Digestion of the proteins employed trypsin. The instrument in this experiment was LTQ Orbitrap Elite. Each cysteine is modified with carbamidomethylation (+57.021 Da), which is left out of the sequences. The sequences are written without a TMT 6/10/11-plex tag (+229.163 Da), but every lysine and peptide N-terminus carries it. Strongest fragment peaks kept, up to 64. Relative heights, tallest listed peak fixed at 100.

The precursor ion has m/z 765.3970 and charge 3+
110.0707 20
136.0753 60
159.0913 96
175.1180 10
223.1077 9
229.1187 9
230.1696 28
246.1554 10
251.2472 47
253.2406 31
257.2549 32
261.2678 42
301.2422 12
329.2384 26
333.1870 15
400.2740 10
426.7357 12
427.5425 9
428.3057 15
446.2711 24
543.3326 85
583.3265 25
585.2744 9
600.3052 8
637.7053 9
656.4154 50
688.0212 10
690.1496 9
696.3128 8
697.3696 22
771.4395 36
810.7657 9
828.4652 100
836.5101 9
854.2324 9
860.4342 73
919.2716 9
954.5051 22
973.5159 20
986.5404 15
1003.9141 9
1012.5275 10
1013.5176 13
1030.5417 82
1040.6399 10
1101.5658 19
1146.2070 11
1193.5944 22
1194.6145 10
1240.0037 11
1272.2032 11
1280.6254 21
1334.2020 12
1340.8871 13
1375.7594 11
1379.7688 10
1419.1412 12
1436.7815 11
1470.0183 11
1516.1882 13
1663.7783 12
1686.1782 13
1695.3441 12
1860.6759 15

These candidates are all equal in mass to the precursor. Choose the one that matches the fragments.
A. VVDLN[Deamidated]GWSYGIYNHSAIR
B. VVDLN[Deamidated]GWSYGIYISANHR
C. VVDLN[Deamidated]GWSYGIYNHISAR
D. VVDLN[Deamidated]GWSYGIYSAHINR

C, sequence VVDLN[Deamidated]GWSYGIYNHISAR.

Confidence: 0.99
Explained peaks:
| m/z | ion |
|---|---|
| 175.1180 | y(1) |
| 246.1554 | y(2) |
| 333.1870 | y(3) |
| 446.2711 | y(4) |
| 583.3265 | y(5) |
| 697.3696 | y(6) |
| 860.4342 | y(7) |
| 973.5159 | y(8) |
| 1030.5417 | y(9) |
| 1193.5944 | y(10) |
| 1280.6254 | y(11) |
| 329.2384 | b(1) |
| 428.3057 | b(2) |
| 543.3326 | b(3) |
| 656.4154 | b(4) |
| 771.4395 | b(5) |
| 828.4652 | b(6) |
| 1101.5658 | b(8) |
| 1012.5275 | y(9)-H2O |
| 1013.5176 | y(9)-NH3 |
| 301.2422 | a(1) |
| 229.1187 | int. DL |
| 110.0707 | Imm-H |
| 136.0753 | Imm-Y |
| 159.0913 | Imm-W |
| 230.1696 | cleaved tag |